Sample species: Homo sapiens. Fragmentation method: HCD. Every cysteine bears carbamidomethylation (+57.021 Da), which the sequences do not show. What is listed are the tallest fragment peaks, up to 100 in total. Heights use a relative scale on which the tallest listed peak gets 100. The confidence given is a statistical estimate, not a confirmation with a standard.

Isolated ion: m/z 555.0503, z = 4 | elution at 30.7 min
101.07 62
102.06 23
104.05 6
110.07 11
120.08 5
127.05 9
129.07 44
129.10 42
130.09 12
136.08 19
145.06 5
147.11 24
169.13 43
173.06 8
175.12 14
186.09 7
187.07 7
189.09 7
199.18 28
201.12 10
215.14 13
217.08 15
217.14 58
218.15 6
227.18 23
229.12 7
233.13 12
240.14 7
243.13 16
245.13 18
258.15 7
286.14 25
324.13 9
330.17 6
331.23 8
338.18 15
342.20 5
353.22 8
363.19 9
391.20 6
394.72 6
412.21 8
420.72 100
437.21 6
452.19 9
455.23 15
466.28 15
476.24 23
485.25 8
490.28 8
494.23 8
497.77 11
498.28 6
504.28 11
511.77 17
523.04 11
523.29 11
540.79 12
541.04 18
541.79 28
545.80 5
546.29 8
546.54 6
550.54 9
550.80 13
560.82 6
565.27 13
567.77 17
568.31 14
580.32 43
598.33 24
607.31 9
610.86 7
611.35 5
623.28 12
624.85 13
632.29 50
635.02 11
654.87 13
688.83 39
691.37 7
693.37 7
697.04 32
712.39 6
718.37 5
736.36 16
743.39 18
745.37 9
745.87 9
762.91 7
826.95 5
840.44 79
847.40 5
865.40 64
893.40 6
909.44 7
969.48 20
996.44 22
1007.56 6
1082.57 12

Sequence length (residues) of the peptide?
19 residues long.

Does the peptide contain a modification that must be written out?
Modifications to report: none.

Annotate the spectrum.
175.12 -> y1 +R, 338.18 -> y2 +Y, 466.28 -> y3 +K, 580.32 -> y4 +N, 743.39 -> y5 +Y, 840.44 -> y6 +P, 420.72 -> y6^2, 969.48 -> y7 +E, 485.25 -> y7^2, 1082.57 -> y8 +L, 541.79 -> y8^2, 598.33 -> y9^2 +L, 654.87 -> y10^2 +L, 712.39 -> y11^2 +D, 762.91 -> y12^2 +T, 826.95 -> y13^2 +K, 635.02 -> y15^3 +HL, 697.04 -> y17^3 +GE, 523.04 -> y17^4, 540.79 -> y18^4 +A, 129.07 -> b2 +GA, 186.09 -> b3 +G, 452.19 -> b5 +EH, 693.37 -> b7 +LK, 909.44 -> b9 +TD, 455.23 -> b9^2, 511.77 -> b10^2 +L, 568.31 -> b11^2 +L, 624.85 -> b12^2 +L, 412.21 -> y6-17^2, 476.24 -> y7-18^2, 101.07 -> a2, 550.54 -> parent-18^4, 550.80 -> parent-17^4, 187.07 -> int GE, 189.09 -> int TD-28, 199.18 -> int LL-28, 201.12 -> int DL-28, 215.14 -> int LE-28, 217.08 -> int TD, 227.18 -> int LL, 229.12 -> int DL, 243.13 -> int LE, 324.13 -> int GEH, 330.17 -> int TDL, 342.20 -> int DLL, 437.21 -> int GEHL, 102.06 -> immonium E, 110.07 -> immonium H, 136.08 -> immonium Y, 523.29 -> y17^4 isotope, 541.04 -> y18^4 isotope

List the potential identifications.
{"GAGEHLKTDLLLEPYNKYR": 0.99}